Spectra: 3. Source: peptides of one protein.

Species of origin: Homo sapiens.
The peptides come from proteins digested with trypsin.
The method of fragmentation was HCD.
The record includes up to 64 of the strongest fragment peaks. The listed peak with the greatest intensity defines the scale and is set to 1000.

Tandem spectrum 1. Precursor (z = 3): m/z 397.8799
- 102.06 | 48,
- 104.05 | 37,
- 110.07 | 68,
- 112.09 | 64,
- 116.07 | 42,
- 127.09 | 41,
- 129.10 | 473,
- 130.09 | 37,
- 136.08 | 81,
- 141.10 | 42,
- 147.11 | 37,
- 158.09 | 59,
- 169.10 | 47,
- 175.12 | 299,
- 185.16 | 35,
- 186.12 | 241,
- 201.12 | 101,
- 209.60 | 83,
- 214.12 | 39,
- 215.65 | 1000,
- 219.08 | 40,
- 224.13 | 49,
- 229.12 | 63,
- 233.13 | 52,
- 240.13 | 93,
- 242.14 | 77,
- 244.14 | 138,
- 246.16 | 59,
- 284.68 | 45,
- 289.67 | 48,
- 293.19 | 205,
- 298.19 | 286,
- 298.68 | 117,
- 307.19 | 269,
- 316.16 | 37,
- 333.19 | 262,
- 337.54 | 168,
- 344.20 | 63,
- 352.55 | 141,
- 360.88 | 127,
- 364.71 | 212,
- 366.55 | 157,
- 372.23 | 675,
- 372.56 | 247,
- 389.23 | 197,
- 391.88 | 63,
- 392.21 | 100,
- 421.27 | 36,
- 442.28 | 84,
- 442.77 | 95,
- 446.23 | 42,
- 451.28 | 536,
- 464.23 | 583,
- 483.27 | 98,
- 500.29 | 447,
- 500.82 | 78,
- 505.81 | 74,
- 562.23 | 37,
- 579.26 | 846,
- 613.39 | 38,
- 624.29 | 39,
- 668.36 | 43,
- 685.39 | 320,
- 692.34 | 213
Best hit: RSQKLDMSAR (99%)
Ions assigned:
579.26  y5
464.23  y4
500.29  b4
175.12  y1
298.19  b5-H2O²⁺
307.19  b5²⁺
333.19  y3
692.34  y6
364.71  b6²⁺
244.14  b2
392.21  prec-NH3³⁺
483.27  b4-NH3
242.14  b4-NH3²⁺
112.09  imm(R-NH3)
344.20  a3
391.88  prec-H2O³⁺
246.16  y2
158.09  y1-NH3
219.08  internal-MS
104.05  imm(M)
316.16  y3-NH3
562.23  y5-NH3

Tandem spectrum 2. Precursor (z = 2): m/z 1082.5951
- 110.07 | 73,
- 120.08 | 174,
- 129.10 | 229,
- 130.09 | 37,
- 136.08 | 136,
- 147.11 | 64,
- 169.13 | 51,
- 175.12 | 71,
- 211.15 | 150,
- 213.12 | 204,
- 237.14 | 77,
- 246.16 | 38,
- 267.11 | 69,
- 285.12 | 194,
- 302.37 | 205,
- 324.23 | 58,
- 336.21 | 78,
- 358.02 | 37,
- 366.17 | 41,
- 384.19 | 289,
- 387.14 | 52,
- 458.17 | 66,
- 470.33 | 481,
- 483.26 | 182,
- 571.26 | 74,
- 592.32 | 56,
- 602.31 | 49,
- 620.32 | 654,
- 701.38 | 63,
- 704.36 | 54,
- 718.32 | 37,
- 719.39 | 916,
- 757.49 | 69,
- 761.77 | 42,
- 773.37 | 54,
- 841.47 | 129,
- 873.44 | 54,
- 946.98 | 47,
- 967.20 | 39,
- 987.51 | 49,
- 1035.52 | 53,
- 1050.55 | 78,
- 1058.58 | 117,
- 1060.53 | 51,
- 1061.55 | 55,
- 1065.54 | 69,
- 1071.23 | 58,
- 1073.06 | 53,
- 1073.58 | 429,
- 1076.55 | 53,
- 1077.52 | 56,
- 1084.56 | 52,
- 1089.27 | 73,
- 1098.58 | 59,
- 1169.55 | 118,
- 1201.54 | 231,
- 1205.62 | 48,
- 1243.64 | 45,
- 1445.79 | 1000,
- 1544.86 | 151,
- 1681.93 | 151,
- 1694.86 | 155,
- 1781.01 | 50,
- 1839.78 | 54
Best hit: (ac)-NQVVHVPLEAYDSSLPLIK (90%)
Ions assigned:
1445.79  y13
719.39  b6
620.32  b5
470.33  y4
1073.58  prec-H2O²⁺
384.19  b3
129.10  y1-H2O
285.12  b2
483.26  b4
1694.86  b15
1544.86  y14
1681.93  y15
211.15  internal-PL
136.08  imm(Y)
841.47  y15²⁺
1058.58  b9
336.21  internal-VVH
237.14  internal-VH
110.07  imm(H)
267.11  b2-H2O
757.49  y7
147.11  y1
701.38  b6-H2O
324.23  internal-LPL
704.36  b12²⁺
1781.01  y16
602.31  b5-H2O
366.17  b3-H2O
130.09  y1-NH3

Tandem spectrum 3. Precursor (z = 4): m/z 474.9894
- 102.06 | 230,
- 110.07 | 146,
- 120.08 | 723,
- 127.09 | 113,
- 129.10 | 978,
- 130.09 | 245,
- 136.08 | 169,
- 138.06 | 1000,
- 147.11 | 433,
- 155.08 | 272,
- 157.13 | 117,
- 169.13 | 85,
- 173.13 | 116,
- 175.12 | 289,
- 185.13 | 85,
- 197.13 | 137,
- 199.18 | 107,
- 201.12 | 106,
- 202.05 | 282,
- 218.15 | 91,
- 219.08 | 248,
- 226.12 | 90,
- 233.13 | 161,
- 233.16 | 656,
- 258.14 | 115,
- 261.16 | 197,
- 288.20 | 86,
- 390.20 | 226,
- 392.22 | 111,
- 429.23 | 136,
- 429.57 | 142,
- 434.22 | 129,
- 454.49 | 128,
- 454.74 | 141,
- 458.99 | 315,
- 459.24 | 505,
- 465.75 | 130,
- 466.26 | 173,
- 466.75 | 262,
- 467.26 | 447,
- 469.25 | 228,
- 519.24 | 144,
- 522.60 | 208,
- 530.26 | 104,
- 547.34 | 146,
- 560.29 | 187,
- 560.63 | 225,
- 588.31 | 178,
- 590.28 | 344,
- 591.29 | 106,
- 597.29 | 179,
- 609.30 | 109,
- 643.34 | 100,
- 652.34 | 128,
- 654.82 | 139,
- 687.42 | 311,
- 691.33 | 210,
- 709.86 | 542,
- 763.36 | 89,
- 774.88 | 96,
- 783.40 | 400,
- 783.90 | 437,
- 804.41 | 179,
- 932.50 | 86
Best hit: AM(ox)LFDENKKLTAENEK (99%)
Ions assigned:
129.10  y1-H2O
120.08  imm(F)
709.86  y12²⁺
459.24  prec-CH4SO⁴⁺ isotope
783.90  y13²⁺ isotope
147.11  y1
783.40  y13²⁺
590.28  y5
458.99  prec-CH4SO⁴⁺
155.08  b2-CH4SO
466.75  y8²⁺
219.08  b2
130.09  y1-NH3
102.06  imm(E)
390.20  y3
560.63  y14³⁺ isotope
691.33  y6
522.60  y13³⁺
560.29  y14³⁺
804.41  y7
519.24  y4
652.34  y11²⁺
258.14  y2-H2O
392.22  y10³⁺
609.30  y15³⁺
530.26  b5-CH4SO
643.34  y11-H2O²⁺
774.88  y13-NH3²⁺
932.50  y8

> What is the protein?
Serine/threonine-protein kinase MRCK beta (CDC42BPB, Q9Y5S2).